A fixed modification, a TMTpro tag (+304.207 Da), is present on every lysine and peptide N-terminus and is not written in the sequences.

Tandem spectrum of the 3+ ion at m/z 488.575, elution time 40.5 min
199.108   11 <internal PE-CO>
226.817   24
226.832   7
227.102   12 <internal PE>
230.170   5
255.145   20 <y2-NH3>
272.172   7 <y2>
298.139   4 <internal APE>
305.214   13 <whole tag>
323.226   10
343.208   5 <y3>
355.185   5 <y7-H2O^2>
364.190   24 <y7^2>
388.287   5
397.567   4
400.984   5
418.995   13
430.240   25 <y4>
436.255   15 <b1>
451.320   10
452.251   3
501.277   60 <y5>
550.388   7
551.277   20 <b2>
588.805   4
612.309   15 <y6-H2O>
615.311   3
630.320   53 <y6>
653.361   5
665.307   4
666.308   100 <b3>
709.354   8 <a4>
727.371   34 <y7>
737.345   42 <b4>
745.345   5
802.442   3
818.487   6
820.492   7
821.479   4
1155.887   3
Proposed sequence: MDDAPEASAPR (prob. 99%)
Modified residues: only the fixed ones
Elemental formula: C54[13C]7H99N15[15N]2O22S
Theoretical neutral mass: 1462.7047 Da
Bonds covered: 9 of 10
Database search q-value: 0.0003
Protein match: S1 motif domain-containing protein (Bd0954, Q6MPA5)
Protein positions: 719-729
Taxon: Bdellovibrio bacteriovorus
Order not shown by the fragments: P10-R11

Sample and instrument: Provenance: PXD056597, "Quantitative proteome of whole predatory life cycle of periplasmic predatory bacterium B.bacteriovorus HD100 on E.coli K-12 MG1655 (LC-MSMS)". The specimen is from Bdellovibrio bacteriovorus HD100. Recorded for this sample: strain: HD100 and K-12 MG1655; material: cell pellet; genotype: wild type; medium: Ca/HEPES buffer. Proteolytic enzyme: trypsin. Acquired on Orbitrap Fusion Lumos.